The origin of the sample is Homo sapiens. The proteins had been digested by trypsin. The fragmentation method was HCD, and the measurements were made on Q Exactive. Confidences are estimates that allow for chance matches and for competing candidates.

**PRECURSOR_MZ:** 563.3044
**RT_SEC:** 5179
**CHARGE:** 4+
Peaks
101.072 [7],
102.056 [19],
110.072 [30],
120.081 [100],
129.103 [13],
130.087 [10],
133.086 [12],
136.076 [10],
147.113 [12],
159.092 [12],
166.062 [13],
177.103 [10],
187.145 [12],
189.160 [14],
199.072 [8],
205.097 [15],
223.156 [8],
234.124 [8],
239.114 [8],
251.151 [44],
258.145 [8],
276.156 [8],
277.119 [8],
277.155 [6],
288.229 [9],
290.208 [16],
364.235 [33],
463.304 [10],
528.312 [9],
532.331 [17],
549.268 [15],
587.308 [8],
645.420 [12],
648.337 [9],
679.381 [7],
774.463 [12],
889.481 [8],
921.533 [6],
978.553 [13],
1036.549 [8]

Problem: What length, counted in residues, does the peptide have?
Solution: The peptide is 19 residues long.

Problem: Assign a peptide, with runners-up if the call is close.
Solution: IHLVSEPSITHFLQVSWEK (almost certain, 99%)

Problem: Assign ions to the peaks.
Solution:
imm Q 101.072
imm E 102.056
imm H 110.072
imm F 120.081
y1-H2O+ 129.103
y1-NH3+ 130.087
y1+ 147.113
imm W 159.092
a2+ 223.156
internal-TH 239.114
b2+ 251.151
y2-H2O+ 258.145
y2+ 276.156
b3+ 364.235
b4+ 463.304
b5-H2O+ 532.331
y4+ 549.268
y9++ 587.308
y5+ 648.337
b6+ 679.381
y7+ 889.481
y8+ 1036.549

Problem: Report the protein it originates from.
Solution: DNA repair protein XRCC4 (XRCC4, Q13426), residues 8 to 26.

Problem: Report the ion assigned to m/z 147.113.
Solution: Ion: y1+. m/z: 147.113. Corresponds to the last residue (K), charge 1+.

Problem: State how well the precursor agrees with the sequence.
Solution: We calculate m/z 563.3034, so the error is +1.8 ppm.